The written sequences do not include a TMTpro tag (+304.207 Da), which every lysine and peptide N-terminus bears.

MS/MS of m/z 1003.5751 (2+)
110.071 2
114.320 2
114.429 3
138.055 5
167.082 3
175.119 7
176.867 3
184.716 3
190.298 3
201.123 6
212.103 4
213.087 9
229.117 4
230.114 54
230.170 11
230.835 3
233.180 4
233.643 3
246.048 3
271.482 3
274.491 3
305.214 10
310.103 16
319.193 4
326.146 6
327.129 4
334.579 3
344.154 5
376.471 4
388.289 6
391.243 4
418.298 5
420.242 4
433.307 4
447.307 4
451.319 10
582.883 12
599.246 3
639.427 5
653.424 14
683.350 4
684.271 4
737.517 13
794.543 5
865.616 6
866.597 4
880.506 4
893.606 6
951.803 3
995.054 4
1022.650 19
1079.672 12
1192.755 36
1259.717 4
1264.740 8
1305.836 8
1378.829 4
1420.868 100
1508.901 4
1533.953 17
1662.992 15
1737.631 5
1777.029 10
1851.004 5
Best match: KGVEGLIDIENPN (near certain)
PTMs: only the fixed ones; Formula: C76[13C]14H150N18[15N]4O28; Calculated mass: 2005.1341 Da; Precursor error: +0.8 ppm; Bonds covered: 11 of 12; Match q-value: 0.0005; Protein: 28 kDa heat- and acid-stable phosphoprotein (Pdap1, Q3UHX2); Position in protein: 75-87; Observed mass: 2005.136 Da; Termini: one end was not made by the enzyme
Assigned peaks: 1420.868 (b8) | 230.114 (y2) | 1192.755 (b6) | 1022.650 (b4) | 1533.953 (b9) | 1662.992 (b10) | 653.424 (b7 2+) | 737.517 (b1) | 1079.672 (b5) | 1777.029 (b11) | 305.214 (cleaved tag) | 213.087 (y2-NH3) | 1305.836 (b7) | 865.616 (a3) | 326.146 (y3-H2O) | 893.606 (b3) | 201.123 (int VE-CO) | 344.154 (y3) | 794.543 (b2) | 212.103 (y2-H2O) | 995.054 (prec-NH3 2+) | 327.129 (y3-NH3) | 880.506 (b11-NH3 2+) | 229.117 (int VE)

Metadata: Taxonomy: Mus musculus. Sample details: strain: C57BL/6J; genotype: wild type; mixed in run: ages 6, 15, 24 and 30 months. The proteins were cleaved with trypsin. Measurements were performed with Orbitrap Fusion Lumos as the instrument.